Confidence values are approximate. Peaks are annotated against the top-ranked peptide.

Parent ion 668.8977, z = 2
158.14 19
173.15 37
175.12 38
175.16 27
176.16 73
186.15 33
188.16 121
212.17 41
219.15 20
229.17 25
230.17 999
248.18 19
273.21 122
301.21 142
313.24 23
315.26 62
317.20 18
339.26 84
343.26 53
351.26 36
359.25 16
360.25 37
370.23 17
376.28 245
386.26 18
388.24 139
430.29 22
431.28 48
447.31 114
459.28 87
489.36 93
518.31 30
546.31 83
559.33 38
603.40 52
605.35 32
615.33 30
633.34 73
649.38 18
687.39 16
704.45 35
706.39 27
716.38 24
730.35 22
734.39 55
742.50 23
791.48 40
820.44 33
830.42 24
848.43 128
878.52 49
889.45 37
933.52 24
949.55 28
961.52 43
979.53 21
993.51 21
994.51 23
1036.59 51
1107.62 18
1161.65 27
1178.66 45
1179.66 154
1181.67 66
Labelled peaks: 376.28: y_1; 489.36: y_2; 603.40: y_3; 704.45: y_4; 791.48: y_5; 878.52: y_6; 949.55: y_7; 1036.59: y_8; 301.21: b_1; 388.24: b_2; 459.28: b_3; 546.31: b_4; 633.34: b_5; 734.39: b_6; 848.43: b_7; 961.52: b_8; 359.25: y_1-NH3; 370.23: b_2-H2O; 615.33: b_5-H2O; 716.38: b_6-H2O; 830.42: b_7-H2O; 273.21: a_1; 360.25: a_2; 431.28: a_3; 518.31: a_4; 605.35: a_5; 706.39: a_6; 820.44: a_7; 933.52: a_8; 230.17: intact tag
Suggested sequence: (tmt)-ASASSTNLK(tmt) (near certain)
PTMs: a TMT 6/10/11-plex tag on the N-terminus and a TMT 6/10/11-plex tag on K9
Chemical formula: C51[13C]8H103N13[15N]2O19
Mass error: +3.3 ppm
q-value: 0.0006
Residues the ladder does not order: none

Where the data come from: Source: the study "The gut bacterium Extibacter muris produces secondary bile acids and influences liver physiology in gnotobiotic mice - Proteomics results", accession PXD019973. Sample organism: Mus musculus. Conditions of this sample: material: liver. Proteins were subjected to digestion with trypsin. Measured on Q Exactive HF.